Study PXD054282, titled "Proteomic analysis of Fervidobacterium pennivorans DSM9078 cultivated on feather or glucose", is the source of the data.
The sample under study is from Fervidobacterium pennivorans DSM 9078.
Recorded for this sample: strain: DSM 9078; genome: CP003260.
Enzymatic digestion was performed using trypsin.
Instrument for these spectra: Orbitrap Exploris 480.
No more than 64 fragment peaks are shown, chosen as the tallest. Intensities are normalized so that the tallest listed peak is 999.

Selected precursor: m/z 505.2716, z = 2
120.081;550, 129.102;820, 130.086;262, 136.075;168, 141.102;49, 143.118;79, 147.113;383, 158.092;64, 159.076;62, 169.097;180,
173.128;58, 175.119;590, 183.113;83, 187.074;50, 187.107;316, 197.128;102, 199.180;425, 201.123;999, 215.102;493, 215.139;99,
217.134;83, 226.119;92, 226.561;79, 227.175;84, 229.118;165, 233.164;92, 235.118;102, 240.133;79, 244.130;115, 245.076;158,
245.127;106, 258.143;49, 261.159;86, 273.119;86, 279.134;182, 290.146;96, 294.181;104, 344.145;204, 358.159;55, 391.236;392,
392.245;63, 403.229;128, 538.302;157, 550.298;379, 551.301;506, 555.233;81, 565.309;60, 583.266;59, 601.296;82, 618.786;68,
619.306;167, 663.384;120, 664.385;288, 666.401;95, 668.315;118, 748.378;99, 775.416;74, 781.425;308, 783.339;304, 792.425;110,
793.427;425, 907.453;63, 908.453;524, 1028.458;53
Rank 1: DLDKFPFK
Assignment confidence: 0.99
Other contenders: none found
Modifications: none
Calculated mass: 1008.5280 Da
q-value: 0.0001
Organism: Fervidobacterium pennivorans
Neutral mass: 1008.529 Da
What each peak is:
120.081;550 = Imm-F, 129.102;820 = y_1-H2O, 130.086;262 = y_1-NH3, 136.075;168 = unassigned, 141.102;49 = unassigned, 143.118;79 = unassigned, 147.113;383 = y_1, 158.092;64 = unassigned, 159.076;62 = unassigned, 169.097;180 = unassigned,
173.128;58 = unassigned, 175.119;590 = unassigned, 183.113;83 = unassigned, 187.074;50 = unassigned, 187.107;316 = unassigned, 197.128;102 = unassigned, 199.180;425 = unassigned, 201.123;999 = a_2, 215.102;493 = unassigned, 215.139;99 = unassigned,
217.134;83 = unassigned, 226.119;92 = unassigned, 226.561;79 = unassigned, 227.175;84 = unassigned, 229.118;165 = b_2, 233.164;92 = unassigned, 235.118;102 = unassigned, 240.133;79 = unassigned, 244.130;115 = unassigned, 245.076;158 = unassigned,
245.127;106 = unassigned, 258.143;49 = unassigned, 261.159;86 = unassigned, 273.119;86 = unassigned, 279.134;182 = unassigned, 290.146;96 = unassigned, 294.181;104 = y_2, 344.145;204 = b_3, 358.159;55 = unassigned, 391.236;392 = y_3,
392.245;63 = unassigned, 403.229;128 = unassigned, 538.302;157 = y_4, 550.298;379 = unassigned, 551.301;506 = unassigned, 555.233;81 = unassigned, 565.309;60 = unassigned, 583.266;59 = unassigned, 601.296;82 = b_5-H2O, 618.786;68 = unassigned,
619.306;167 = b_5, 663.384;120 = unassigned, 664.385;288 = unassigned, 666.401;95 = y_5, 668.315;118 = unassigned, 748.378;99 = unassigned, 775.416;74 = unassigned, 781.425;308 = y_6, 783.339;304 = unassigned, 792.425;110 = unassigned,
793.427;425 = unassigned, 907.453;63 = unassigned, 908.453;524 = unassigned, 1028.458;53 = unassigned
Probably co-isolated: VDEIFIDR, charge 2, m/z 503.76; its peaks: 175.12 [y_1], 215.10 [b_2], 290.15 [y_2], 403.23 [y_3], 550.30 [y_4], 663.38 [y_5], 792.43 [y_6], 907.45 [y_7]